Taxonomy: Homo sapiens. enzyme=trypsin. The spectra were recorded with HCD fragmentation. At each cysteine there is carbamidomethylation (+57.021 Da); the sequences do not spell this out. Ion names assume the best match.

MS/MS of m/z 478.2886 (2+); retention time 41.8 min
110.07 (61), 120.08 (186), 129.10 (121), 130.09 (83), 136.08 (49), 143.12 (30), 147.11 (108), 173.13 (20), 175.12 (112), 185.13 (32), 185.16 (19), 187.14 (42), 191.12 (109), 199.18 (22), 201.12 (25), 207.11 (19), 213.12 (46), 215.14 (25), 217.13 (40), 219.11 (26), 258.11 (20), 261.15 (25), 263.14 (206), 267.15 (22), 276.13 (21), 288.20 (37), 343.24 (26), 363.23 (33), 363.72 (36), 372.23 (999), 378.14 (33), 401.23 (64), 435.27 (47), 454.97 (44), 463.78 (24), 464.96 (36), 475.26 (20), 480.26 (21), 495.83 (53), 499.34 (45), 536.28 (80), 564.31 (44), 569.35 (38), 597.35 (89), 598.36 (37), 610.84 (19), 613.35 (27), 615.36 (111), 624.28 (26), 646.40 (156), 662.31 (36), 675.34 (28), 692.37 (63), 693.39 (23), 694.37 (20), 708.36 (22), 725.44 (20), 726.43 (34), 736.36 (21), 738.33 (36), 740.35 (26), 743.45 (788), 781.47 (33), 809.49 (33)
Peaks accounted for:
- 120.08: immonium F
- 129.10: y1-18
- 130.09: y1-17
- 147.11: y1
- 185.13: a2
- 213.12: b2
- 343.24: y3
- 372.23: y6(2+)
- 401.23: int. PFR
- 499.34: y4
- 597.35: int. PFRPV
- 646.40: y5
- 726.43: y6-17
- 743.45: y6
Best candidate: [Acetyl]-GIPFRPVK
Probability: 0.99
Precursor error: -2.6 ppm; Share of listed intensity explained: 58%; Backbone bonds with an ion: 5 of 7; Residues the ladder does not order: G1-I2, P6-V7